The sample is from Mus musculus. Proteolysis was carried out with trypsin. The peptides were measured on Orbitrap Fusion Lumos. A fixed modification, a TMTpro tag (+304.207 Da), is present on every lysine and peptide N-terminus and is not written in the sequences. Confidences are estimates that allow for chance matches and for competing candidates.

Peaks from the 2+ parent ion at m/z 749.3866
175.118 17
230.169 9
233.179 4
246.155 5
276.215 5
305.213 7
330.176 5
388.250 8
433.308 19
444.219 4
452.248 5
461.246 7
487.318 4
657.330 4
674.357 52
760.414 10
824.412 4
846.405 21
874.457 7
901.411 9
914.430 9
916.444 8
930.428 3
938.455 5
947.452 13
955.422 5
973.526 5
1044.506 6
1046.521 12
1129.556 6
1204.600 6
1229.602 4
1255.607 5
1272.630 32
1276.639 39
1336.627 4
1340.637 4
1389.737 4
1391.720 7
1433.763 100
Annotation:
y1: 175.118
y2: 246.155
whole tag: 305.213
y3-NH3: 330.176
y4-NH3: 444.219
b1: 452.248
y4: 461.246
b2-CH4SO: 487.318
y6-NH3: 657.330
y6: 674.357
b5-CH4SO: 760.414
b5: 824.412
y8: 846.405
b6-CH4SO: 874.457
y9-NH3: 930.428
b6: 938.455
y9: 947.452
b7-CH4SO: 973.526
y10: 1046.521
Peptide call: M[Oxidation]VTGDNVNTAR
Est. probability: 0.99
PTMs: oxidation on M1; Molecular formula: C54[13C]7H105N17[15N]2O22S; Calculated mass: 1496.7578 Da; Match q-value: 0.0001; Source protein: Plasma membrane calcium-transporting ATPase 4 (Atp2b4, Q6Q477); Residues the ladder does not order: G4-D5, N8-T9